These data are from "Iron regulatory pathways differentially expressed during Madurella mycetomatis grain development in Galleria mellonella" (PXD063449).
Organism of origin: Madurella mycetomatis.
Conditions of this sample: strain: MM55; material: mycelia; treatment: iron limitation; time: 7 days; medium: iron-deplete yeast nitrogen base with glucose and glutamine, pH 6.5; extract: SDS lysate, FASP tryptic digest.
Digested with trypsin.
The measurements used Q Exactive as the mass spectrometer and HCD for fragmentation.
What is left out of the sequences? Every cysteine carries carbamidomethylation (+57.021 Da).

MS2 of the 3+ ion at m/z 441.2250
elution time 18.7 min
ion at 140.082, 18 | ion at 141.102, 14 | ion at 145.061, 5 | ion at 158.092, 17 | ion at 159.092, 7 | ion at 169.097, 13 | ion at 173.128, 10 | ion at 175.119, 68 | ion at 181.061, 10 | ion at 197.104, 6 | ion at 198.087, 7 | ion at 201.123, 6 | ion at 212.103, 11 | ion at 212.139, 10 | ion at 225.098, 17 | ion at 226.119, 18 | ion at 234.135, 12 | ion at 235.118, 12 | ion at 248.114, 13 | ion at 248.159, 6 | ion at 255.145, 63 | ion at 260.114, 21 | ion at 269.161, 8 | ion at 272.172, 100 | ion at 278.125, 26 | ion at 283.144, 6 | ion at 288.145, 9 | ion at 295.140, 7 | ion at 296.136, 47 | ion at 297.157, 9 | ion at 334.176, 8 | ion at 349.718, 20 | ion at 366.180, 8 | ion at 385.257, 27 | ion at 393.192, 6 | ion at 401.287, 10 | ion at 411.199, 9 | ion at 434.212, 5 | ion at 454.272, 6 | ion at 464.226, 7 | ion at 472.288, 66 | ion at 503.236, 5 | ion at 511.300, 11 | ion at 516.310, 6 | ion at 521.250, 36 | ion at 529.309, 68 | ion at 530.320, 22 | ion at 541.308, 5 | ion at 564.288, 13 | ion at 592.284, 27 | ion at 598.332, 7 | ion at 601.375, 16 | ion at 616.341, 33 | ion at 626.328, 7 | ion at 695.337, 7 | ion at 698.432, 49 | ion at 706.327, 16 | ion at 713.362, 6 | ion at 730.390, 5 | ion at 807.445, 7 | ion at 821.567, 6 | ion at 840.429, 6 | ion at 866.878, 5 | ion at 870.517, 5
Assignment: ASHPAGANSGSLPR
Estimated confidence: 99%
Mods: none
Elemental formula: C54H88N20O19
Theoretical neutral mass: 1320.6535 Da
Cleavages seen: 11 of 13
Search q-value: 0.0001
From protein: Uncharacterized protein (MMYC01_210633, A0A175VND8)
Taxon: Madurella mycetomatis
Order not shown by the fragments: A1-H3
Peak labels:
175.12  y1
272.17  y2
385.26  y3
472.29  y4
529.31  y5
616.34  y6
730.39  y7
296.14  b3
393.19  b4
464.23  b5
521.25  b6
592.28  b7
706.33  b8
158.09  y1-NH3
255.15  y2-NH3
511.30  y5-H2O
598.33  y6-H2O
713.36  y7-NH3
840.43  y9-H2O
278.13  b3-H2O
503.24  b6-H2O
564.29  a7
141.10  internal-PA-CO
145.06  internal-SG
169.10  internal-PA
173.13  internal-SL-CO
197.10  internal-SH-CO
201.12  internal-SL
225.10  internal-SH
226.12  internal-PAG
235.12  internal-HP
297.16  internal-PAGA
411.20  internal-PAGAN